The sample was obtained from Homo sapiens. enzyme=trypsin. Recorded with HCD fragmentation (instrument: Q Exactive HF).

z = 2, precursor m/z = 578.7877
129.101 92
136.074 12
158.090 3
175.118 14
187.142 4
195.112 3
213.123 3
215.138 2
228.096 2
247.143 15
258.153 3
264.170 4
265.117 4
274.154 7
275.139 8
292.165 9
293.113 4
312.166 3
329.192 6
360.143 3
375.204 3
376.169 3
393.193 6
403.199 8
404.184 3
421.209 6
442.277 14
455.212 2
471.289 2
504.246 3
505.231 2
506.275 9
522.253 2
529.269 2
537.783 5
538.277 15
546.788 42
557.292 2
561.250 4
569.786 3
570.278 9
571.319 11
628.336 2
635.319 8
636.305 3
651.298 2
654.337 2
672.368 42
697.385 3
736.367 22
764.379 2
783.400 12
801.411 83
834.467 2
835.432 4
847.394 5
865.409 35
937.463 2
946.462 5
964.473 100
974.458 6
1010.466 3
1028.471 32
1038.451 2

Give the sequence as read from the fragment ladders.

The precursor ion (m/z 578.7877, charge 2+) has a neutral mass of 1155.561 Da.

Starting from water plus a proton (19.018), the y series reads from the C-terminus:
y1 175.118: +156.100 = R
y3 393.193: +218.075 = a gap that may be A + M(+15.99), or M + S (this step gives no order)
y4 506.275: +113.082 = L/I
y5 635.319: +129.044 = E
y6 736.367: +101.048 = T
y7 865.409: +129.042 = E
y8 1028.471: +163.062 = Y
The whole peptide (MH+) lies 128.10 above the last y ion, matching K

For the b series, read from the N-terminus and start from a proton (1.007):
b2 292.165: +291.158 = a gap that may be K + Y (this step gives no order)
b3 421.209: +129.044 = E
b4 522.253: +101.044 = T
b5 651.298: +129.045 = E
b6 764.379: +113.081 = L/I
b7 835.432: +71.053 = A
Spacing between the final b ion and MH+ minus water: 303.13 = a gap that may be M(+15.99) + R (this step gives no order)

b 835.432 plus y 175.118 differs from the neutral mass plus two protons by 147.03 = M(+15.99)

The spectrum matches KYETELAM(ox)R, whose calculated mass is 1155.559 Da. Note that the steps do not separate L from I.

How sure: confident, 99%
Marked peaks:
- y8-CH4SO, 964.47
- y7-CH4SO, 801.41
- parent-CH4SO^2, 546.79
- y6-CH4SO, 672.37
- y7, 865.41
- y8, 1028.47
- y6, 736.37
- y4-CH4SO, 442.28
- y1, 175.12
- immonium Y, 136.07
- y5-CH4SO, 571.32
- parent-NH3^2, 570.28
- b2, 292.17
- y4, 506.28
- b3-H2O, 403.20
- b2-NH3, 275.14
- y5, 635.32
- b2-H2O, 274.15
- y3-CH4SO, 329.19
- b3, 421.21
- y3, 393.19
- y7-H2O, 847.39
- a2, 264.17
- b7, 835.43
- y3-NH3, 376.17
- b3-NH3, 404.18
- parent-H2O^2, 569.79
- y8-H2O, 1010.47
- y1-NH3, 158.09
- internal ETE, 360.14
- b4-H2O, 504.25
- b6, 764.38
- b4-NH3, 505.23
- b4, 522.25
- b5, 651.30